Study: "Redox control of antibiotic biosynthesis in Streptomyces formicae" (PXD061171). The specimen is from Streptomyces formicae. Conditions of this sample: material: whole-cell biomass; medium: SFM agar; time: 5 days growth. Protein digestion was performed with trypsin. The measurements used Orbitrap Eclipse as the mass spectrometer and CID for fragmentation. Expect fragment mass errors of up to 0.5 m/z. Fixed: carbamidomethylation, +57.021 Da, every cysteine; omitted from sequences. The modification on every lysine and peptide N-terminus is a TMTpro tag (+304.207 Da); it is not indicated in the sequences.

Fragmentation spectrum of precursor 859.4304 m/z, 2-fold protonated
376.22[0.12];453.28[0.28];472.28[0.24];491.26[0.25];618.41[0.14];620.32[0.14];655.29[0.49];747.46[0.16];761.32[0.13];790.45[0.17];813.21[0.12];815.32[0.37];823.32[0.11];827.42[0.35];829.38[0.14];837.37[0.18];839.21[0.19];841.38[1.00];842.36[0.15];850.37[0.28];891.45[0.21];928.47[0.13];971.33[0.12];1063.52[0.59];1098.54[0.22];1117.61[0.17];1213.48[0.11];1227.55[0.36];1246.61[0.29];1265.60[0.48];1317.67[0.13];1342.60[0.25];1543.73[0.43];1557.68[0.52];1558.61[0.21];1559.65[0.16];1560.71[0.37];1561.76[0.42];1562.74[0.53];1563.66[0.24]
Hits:
  ADEGLTPEEAPER | 0.99
Modified residues: only the fixed ones
Error: -1.7 ppm
Share of listed intensity explained: 34%
Bonds covered: 9 of 12
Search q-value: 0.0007
Protein match: Protein translocase subunit SecA (secA, A0A291QH65)
Taxon: Streptomyces formicae
Neutral mass: 1716.846 Da
Fragment annotation:
376.22 → b1
472.28 → y4
491.26 → b2
620.32 → b3
790.45 → b5
827.42 → y7
850.37 → precursor-18(2+)
891.45 → b6
928.47 → y8
1098.54 → y10
1117.61 → b8
1227.55 → y11
1246.61 → b9
1317.67 → b10
1342.60 → y12
1543.73 → b12